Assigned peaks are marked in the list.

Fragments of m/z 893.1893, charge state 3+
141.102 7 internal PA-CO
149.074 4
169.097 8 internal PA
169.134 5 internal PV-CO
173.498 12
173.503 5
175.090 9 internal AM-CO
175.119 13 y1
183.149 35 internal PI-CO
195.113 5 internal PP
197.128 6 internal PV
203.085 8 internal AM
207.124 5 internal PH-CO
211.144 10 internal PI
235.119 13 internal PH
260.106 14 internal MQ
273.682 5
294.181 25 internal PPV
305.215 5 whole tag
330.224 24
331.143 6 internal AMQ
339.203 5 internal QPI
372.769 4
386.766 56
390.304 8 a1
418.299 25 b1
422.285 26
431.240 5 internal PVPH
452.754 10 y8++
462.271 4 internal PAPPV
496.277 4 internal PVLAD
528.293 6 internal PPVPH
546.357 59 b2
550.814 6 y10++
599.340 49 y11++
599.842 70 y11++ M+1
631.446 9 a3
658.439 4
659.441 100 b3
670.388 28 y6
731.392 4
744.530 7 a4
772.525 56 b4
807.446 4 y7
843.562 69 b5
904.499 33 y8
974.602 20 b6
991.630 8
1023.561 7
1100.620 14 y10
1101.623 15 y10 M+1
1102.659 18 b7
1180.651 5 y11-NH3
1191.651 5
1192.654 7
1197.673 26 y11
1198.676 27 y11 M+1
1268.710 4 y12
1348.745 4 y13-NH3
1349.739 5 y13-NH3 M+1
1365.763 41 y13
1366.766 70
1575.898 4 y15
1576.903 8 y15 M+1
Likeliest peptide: [+304.2071]-IQLIAMQPIPAPPVPHPVLADR
Confidence: 99%
Modifications: a TMTpro tag on the N-terminus; Elemental formula: C118[13C]7H206N30[15N]2O30S; Matched intensity: 79%; Bonds covered: 15 of 21; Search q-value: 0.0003; Precursor neutral mass: 2676.546 Da; Order not fixed by the main ion series: P8-I9, P13-V14, P17-D21

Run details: Organism: Rattus norvegicus. Recorded for this sample: material: whole brain. Digested with trypsin. Note that the data were acquired on Orbitrap Fusion with HCD fragmentation.